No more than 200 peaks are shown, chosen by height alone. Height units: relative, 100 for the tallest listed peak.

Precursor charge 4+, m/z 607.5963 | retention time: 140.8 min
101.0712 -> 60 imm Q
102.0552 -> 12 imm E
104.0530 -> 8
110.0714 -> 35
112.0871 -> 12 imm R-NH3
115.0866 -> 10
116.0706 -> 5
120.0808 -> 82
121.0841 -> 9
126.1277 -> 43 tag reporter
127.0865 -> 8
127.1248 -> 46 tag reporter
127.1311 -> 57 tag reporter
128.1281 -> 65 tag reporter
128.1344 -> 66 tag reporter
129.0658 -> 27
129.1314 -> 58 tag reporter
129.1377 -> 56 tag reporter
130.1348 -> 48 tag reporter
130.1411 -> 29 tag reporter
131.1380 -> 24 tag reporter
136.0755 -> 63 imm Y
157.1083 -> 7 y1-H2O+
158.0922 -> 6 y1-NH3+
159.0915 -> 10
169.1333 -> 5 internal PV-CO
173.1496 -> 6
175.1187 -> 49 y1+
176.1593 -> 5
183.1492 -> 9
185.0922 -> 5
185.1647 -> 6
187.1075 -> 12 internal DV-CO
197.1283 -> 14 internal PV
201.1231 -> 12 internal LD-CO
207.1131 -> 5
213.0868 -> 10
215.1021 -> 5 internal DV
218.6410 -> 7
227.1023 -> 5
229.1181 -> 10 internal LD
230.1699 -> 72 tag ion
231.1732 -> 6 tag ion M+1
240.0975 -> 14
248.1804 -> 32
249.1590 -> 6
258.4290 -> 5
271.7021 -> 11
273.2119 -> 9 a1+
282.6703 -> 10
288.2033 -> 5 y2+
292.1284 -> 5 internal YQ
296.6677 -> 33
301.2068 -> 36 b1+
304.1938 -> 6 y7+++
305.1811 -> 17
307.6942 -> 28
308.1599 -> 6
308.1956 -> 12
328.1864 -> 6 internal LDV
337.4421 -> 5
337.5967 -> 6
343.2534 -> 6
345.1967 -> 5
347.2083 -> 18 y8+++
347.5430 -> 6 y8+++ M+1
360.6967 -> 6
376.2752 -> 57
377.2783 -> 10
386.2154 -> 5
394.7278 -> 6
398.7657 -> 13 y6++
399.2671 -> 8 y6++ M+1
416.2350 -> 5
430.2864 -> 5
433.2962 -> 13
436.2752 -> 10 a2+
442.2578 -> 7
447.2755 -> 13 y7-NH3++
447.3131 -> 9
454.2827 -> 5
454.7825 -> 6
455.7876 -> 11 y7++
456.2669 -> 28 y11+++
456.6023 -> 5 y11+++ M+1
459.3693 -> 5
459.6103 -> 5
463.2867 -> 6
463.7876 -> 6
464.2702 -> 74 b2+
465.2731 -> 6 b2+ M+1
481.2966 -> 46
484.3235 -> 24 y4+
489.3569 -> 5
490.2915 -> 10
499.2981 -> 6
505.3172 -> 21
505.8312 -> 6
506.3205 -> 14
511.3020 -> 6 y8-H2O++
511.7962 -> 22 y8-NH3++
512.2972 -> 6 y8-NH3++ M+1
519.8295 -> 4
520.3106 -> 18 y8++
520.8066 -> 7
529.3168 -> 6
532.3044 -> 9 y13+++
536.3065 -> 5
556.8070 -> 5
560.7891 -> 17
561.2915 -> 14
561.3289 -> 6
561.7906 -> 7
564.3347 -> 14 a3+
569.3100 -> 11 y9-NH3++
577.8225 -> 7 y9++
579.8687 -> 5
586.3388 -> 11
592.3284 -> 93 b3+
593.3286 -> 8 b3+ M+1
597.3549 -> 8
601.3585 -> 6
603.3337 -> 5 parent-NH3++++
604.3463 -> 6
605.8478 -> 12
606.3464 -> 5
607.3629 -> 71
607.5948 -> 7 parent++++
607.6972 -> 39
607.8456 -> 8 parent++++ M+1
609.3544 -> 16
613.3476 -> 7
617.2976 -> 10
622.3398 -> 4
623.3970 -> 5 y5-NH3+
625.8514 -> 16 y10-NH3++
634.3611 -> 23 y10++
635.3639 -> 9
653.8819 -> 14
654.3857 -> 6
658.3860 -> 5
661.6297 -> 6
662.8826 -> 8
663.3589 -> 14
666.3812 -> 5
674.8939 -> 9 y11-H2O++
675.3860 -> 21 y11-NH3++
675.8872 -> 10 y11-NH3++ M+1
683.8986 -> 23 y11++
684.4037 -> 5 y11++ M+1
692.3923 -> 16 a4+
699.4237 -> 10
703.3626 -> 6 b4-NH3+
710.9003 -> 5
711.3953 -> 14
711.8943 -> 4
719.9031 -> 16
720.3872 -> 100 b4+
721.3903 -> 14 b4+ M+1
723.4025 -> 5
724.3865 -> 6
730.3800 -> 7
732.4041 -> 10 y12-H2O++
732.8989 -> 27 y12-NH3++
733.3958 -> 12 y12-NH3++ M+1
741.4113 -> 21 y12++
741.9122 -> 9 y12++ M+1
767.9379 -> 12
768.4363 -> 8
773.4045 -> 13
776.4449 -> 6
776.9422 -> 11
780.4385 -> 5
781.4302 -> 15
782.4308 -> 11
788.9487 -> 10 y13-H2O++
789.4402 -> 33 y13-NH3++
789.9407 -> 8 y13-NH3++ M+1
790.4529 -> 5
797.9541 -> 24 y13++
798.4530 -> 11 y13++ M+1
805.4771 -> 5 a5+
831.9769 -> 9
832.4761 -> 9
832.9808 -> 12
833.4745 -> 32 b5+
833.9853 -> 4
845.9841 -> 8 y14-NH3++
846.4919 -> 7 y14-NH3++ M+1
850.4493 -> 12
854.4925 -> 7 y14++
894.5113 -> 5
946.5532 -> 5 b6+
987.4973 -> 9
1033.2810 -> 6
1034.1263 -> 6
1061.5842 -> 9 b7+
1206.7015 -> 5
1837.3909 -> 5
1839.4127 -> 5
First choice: (+229.16)-AYQQILDVLDENRRPVLR [99%]
Chemical formula: C104[13C]4H180N31[15N]O31 | Error: -1.5 ppm | Share of listed intensity explained: 59% | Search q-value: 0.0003 | From protein: Mitochondrial fission factor (Mff, Q6PCP5) | Protein positions: 187-204

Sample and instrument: Sample origin: Mus musculus. The digesting enzyme was trypsin. Data were collected with HCD fragmentation on Q Exactive.